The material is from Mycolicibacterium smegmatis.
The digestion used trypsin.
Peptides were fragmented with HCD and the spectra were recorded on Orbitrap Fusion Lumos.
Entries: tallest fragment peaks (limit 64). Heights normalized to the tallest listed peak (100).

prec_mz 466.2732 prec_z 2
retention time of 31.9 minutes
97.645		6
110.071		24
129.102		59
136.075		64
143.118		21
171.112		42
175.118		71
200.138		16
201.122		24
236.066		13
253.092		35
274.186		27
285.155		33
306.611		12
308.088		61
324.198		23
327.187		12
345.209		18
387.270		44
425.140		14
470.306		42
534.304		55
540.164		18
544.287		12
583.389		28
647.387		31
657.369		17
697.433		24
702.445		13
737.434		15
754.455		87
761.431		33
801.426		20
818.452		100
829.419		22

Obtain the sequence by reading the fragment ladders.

Taking the precursor at m/z 466.2732 with its charge of 2+, we get a neutral mass of 930.532 Da.

y series, read from the C-terminus, starting from water plus a proton (19.018):
y1 175.118: +156.100 = R
y2 274.186: +99.068 = V
y3 387.270: +113.084 = L/I
y4 534.304: +147.034 = M(+15.99)
y5 647.387: +113.083 = L/I
y6 761.431: +114.044 = N
y7 818.452: +57.021 = G
Spacing between the final y ion and MH+: 113.09 = L/I

b series, read from the N-terminus, beginning at a proton (1.007):
b2 171.112: +170.105 = tentatively A + V, or G + L/I, order unknown
b3 285.155: +114.043 = N

So the match is IGNLM(ox)LVR, and its mass works out to 930.532 Da. The masses do not tell L from I, so that choice is not read from the ladders.

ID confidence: firm
Ion assignments: a2 at 143.118, b2 at 171.112, y1 at 175.118, y2 at 274.186, b3 at 285.155, y5++ at 324.198, y3 at 387.270, y4-CH4SO at 470.306, y4 at 534.304, y5-CH4SO at 583.389, y5 at 647.387, y6-CH4SO at 697.433, y7-CH4SO at 754.455, y6 at 761.431, y7-NH3 at 801.426, y7 at 818.452